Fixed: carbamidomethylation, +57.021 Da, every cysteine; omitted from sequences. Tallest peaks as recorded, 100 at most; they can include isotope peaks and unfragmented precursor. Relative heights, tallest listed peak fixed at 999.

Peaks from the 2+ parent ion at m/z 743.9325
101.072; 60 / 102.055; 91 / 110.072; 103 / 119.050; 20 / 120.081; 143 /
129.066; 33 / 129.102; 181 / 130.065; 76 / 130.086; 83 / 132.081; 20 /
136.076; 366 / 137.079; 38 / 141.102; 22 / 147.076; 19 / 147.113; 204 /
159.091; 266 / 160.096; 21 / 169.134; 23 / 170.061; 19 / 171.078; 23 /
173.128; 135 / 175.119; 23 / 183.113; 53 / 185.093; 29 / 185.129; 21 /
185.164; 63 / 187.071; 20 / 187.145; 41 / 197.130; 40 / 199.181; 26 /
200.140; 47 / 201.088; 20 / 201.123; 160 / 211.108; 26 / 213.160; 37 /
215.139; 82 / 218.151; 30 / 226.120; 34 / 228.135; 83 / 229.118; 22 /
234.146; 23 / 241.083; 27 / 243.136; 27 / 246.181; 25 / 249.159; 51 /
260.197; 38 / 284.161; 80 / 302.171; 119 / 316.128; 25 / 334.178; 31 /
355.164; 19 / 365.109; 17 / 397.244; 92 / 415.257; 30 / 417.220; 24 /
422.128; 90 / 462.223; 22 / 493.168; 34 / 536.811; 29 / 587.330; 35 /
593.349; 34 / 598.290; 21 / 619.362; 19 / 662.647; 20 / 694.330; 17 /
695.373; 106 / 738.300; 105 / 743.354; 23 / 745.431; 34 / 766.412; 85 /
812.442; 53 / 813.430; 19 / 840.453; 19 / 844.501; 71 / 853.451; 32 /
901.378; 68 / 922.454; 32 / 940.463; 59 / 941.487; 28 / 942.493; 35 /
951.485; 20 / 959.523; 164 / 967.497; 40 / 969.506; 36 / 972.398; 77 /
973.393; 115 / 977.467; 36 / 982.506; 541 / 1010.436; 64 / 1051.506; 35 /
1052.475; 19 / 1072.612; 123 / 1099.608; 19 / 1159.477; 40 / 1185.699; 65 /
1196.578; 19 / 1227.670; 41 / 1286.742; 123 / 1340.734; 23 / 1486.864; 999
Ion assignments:
y1 147.11
y2 260.20
y7 844.50
y8 959.52
y9 1072.61
y9^2+ 536.81
y10 1185.70
y10^2+ 593.35
y11 1286.74
b2 201.12
b3 302.17
b4 415.26
b10 1099.61
b11 1227.67
y1-18 129.10
y1-17 130.09
y8-17 942.49
b2-18 183.11
b3-18 284.16
b4-18 397.24
a2 173.13
precursor 1486.86
imm Q 101.07
Possible sequences:
1. SLTLLDVSRNQLK [confident, 99%]
PTMs: none
Formula: C64H115N19O21
Precursor error: -0.7 ppm
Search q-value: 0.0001
Source protein: Fibromodulin (fmoda, Q4V9E0)
Taxon: Danio rerio
Order not fixed by the main ion series: S1-L2, V7-N10

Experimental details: Sample source (organism): Danio rerio. Sample conditions: material: larval heads. Digestion of the proteins employed trypsin. Run on Q Exactive. Note that fragments of known charge are reported as if singly charged.